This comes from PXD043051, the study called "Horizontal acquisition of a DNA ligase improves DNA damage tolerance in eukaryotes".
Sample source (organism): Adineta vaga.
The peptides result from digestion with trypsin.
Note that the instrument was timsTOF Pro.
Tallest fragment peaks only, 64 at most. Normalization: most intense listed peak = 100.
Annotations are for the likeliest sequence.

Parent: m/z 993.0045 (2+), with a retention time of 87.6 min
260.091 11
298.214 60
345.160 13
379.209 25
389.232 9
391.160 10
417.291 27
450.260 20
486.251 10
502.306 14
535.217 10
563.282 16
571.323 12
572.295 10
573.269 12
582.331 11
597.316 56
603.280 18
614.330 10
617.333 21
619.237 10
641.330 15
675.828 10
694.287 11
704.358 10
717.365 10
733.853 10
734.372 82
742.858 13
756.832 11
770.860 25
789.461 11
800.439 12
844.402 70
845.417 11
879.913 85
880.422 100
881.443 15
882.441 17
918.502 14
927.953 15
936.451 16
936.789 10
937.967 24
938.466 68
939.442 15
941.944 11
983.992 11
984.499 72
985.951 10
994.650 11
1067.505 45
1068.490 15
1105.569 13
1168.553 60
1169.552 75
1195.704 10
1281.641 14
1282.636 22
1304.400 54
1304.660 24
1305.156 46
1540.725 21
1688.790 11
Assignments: 260.091 GDS internal | 298.214 b3 | 379.209 y3 | 391.160 AFGD internal | 502.306 b5 | 597.316 y5 | 617.333 b6 | 641.330 y11(2+) | 675.828 y12-H2O(2+) | 704.358 b7 | 733.853 y13-NH3(2+) | 734.372 y6 | 770.860 y14(2+) | 844.402 y15(2+) | 879.913 y16(2+) | 880.422 y16(2+) isotope | 881.443 y7 | 882.441 y7 isotope | 918.502 b9 | 927.953 y17-NH3(2+) | 936.451 y17(2+) | 938.466 y8 | 983.992 precursor-H2O(2+) | 984.499 precursor-NH3(2+) | 1067.505 y9 | 1168.553 y10 | 1169.552 y10 isotope | 1281.641 y11 | 1282.636 y11 isotope | 1540.725 y14
ID: ILAFGDSITEGFHFAGFR
Probability correct: 0.65
Other contenders: ILAFGDSLTEGFHFAGFR [0.30]
The I/L forms fit the peaks equally well.